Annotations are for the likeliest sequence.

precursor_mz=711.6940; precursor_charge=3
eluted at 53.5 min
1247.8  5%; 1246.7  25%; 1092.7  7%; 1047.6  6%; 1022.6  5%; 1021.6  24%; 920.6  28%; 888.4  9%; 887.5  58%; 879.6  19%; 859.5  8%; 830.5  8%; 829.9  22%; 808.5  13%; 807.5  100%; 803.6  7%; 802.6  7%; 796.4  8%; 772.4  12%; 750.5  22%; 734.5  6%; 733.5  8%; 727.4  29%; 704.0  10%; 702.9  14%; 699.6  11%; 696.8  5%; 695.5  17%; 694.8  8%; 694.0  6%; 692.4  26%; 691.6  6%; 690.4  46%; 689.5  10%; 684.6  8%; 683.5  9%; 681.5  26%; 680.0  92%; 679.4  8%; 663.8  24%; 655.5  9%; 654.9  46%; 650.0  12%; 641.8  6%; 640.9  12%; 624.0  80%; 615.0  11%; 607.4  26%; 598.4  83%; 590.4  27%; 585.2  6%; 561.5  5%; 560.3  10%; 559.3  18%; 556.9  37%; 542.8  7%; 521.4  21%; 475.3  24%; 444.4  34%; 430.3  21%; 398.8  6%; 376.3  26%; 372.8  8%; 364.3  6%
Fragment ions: 376.3 [y1+ +K(+229.16)]; 475.3 [y2+ +V]; 750.5 [y4+ +C(+57.02)D]; 807.5 [y5+ +G]; 920.6 [y6+ +I]; 1021.6 [y7+ +T]; 1092.7 [y8+ +A]; 1246.7 [y10+ +PG]; 624.0 [y10++]; 430.3 [b2+ +(+229.16)-SL]; 727.4 [b4+ +C(+57.02)H]; 364.3 [b4++]; 887.5 [b5+ +C(+57.02)]; 444.4 [b5++]; 521.4 [b7++ +PG]; 556.9 [b8++ +A]; 607.4 [b9++ +T]; 663.8 [b10++ +I]; 692.4 [b11++ +G]; 829.9 [b13++ +C(+57.02)D]; 879.6 [b14++ +V]; 733.5 [y4-NH3+]; 615.0 [y10-H2O++]; 598.4 [b9-H2O++]; 654.9 [b10-H2O++]; 683.5 [b11-H2O++]; 859.5 [a5+]; 590.4 [y3+ or b3+]; 772.4 [b12++ or y12++]; 808.5 [y5+ isotope]; 888.4 [b5+ isotope]; 1022.6 [y7+ isotope]; 1247.8 [y10+ isotope]
Interpretation: (+229.16)-SLC(+57.02)HC(+57.02)PGATIGC(+57.02)DVK(+229.16) - confident, 99%
Modifications: a TMT 6/10/11-plex tag on the N-terminus, carbamidomethylation on C3, carbamidomethylation on C5, carbamidomethylation on C12 and a TMT 6/10/11-plex tag on K15
Calculated monoisotopic mass: 2132.0582 Da
Share of listed intensity explained: 69%
Cleavages seen: 10 of 14
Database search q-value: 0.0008

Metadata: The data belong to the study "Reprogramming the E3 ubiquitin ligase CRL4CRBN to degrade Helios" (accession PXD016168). The sample derives from Homo sapiens. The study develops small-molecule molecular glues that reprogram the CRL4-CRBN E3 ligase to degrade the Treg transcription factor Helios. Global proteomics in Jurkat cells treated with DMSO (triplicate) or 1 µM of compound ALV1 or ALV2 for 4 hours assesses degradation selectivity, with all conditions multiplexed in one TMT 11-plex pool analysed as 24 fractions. The sample: run type: fraction series; strain: Jurkat; material: cells; health: T-cell acute lymphoblastic leukemia cell line; time: 4 hours; tmt channels: vehicle (DMSO) x3, ALV1 1 µM, ALV2 1 µM; fraction: 24. Enzyme: trypsin. Precursors were fragmented using CID; instrument: Orbitrap Fusion Lumos. Expect fragment mass errors of up to 0.5 m/z.